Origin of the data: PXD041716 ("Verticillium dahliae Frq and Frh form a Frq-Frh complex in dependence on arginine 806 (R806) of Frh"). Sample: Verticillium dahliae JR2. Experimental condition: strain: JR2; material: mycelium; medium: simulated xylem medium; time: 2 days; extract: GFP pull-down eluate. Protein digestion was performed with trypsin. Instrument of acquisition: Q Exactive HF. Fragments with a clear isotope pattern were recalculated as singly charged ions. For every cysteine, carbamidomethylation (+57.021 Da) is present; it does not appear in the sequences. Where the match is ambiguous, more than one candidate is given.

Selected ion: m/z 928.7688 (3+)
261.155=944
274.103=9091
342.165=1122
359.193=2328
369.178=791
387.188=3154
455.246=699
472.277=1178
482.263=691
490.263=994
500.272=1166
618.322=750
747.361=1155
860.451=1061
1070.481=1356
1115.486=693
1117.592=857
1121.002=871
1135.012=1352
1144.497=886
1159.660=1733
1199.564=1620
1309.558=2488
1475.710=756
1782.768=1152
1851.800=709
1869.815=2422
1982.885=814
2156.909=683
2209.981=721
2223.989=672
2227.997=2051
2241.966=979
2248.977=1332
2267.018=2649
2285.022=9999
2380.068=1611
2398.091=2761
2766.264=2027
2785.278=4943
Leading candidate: TGDLLGSGTISGPDAGTEGSILEQTQGGK + a potassium ion in place of a proton (+37.956 Da) (site open) [high, 90%]
Assigned peaks:
y3: 261.155
y5: 490.263
y6: 618.322
y7: 747.361
y8: 860.451
y11: 1117.592
y15: 1475.710
y18: 1782.768
y19: 1869.815
y20: 1982.885
y23: 2227.997
y24: 2285.022
y25: 2398.091
y25(2+): 1199.564
b3: 274.103
b4: 387.188
b5: 500.272
b14: 1309.558
y19-H2O: 1851.800
y23-H2O: 2209.981
y24-H2O: 2267.018
y25-H2O: 2380.068
b4-H2O: 369.178
b5-H2O: 482.263
a4: 359.193
a5: 472.277